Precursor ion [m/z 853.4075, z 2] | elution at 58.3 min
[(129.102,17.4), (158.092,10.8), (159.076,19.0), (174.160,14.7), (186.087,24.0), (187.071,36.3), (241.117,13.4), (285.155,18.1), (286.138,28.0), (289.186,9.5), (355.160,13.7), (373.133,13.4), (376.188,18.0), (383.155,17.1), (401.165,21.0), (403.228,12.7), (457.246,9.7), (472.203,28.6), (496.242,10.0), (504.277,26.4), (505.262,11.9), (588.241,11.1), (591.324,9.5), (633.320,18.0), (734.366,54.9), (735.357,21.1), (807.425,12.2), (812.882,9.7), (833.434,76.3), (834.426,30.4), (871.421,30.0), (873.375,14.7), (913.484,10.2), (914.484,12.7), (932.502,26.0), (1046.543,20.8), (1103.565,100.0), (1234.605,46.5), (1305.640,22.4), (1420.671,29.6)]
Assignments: 129.102 is y1-H2O; 158.092 is internal NA-CO; 159.076 is a2; 186.087 is internal NA; 187.071 is b2; 286.138 is b3; 289.186 is y3; 383.155 is b4-H2O; 401.165 is b4; 403.228 is y4; 472.203 is b5; 504.277 is y5; 633.320 is y6; 734.366 is y7; 833.434 is y8; 873.375 is b9; 914.484 is y9-H2O; 932.502 is y9; 1046.543 is y10; 1103.565 is y11; 1234.605 is y12; 1305.640 is y13; 1420.671 is y14
Ranking:
1) N[+0.9840]AVDAMGNVVTETNAAK - 0.98
Modifications: deamidation on N1
Molecular formula: C69H116N20O28S
Theoretical neutral mass: 1704.7989 Da
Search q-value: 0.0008
From protein: Outer membrane protein U (ompU, P0C6Q6)
Position in protein: 181-197
Organism: Vibrio cholerae
Neutral mass: 1704.800 Da
Order not shown by the fragments: N1-A2, A15-K17

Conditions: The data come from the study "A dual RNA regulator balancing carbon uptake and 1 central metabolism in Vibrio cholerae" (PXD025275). Source organism: Vibrio cholerae O1 biovar El Tor str. N16961. Conditions of this sample: material: cell lysate immunoprecipitate; genotype: wild type with empty vector control; treatment: anti-FLAG pull-down; medium: LB; time: mid-log phase. Protease for the digest: trypsin. Instrument: Q Exactive Plus (fragmentation by HCD).